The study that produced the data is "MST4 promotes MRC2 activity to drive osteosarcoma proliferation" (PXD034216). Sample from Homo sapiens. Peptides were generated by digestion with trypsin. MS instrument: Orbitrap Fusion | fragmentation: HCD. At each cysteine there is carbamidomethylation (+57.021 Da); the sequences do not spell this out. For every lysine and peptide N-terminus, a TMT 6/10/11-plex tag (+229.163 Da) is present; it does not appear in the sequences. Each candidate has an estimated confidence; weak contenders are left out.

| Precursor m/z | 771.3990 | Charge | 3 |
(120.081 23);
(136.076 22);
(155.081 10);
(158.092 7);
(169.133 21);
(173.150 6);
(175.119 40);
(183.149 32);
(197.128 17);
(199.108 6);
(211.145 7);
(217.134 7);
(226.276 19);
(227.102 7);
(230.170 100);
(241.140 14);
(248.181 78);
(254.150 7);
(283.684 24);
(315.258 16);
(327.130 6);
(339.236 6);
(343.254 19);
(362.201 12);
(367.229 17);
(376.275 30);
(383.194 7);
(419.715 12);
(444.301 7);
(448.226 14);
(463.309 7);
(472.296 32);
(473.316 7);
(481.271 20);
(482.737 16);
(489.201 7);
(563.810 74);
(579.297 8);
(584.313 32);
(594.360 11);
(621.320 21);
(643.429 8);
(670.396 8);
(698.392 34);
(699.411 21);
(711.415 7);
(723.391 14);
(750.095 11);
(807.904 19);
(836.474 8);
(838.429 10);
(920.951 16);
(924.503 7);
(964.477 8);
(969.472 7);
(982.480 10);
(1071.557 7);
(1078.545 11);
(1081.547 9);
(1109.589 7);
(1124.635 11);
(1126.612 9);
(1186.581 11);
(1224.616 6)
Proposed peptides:
1. IEPEPFEN(deam)CLLRPGSPAR (90%)
Source protein: Glutathione synthetase (GSS, P48637)
Residues: 401-418
Neutral mass: 2311.175 Da
Order taken from the database: P3-E4, P5-E7, C9-R12, P13-A17
What each peak is: 230.170 [whole tag] | 563.810 [y10++] | 175.119 [y1] | 698.392 [b4] | 472.296 [b2] | 584.313 [y6] | 120.081 [imm F] | 621.320 [y11++] | 343.254 [b1] | 807.904 [y14++] | 315.258 [a1] | 920.951 [y16++] | 723.391 [y7-NH3] | 362.201 [y7-NH3++] | 1186.581 [b8] | 1126.612 [y10] | 670.396 [a4] | 836.474 [y8-NH3] | 1109.589 [y10-NH3] | 444.301 [a2] | 1071.557 [b7] | 158.092 [y1-NH3] | 924.503 [b6-H2O] | 1224.616 [y11-NH3]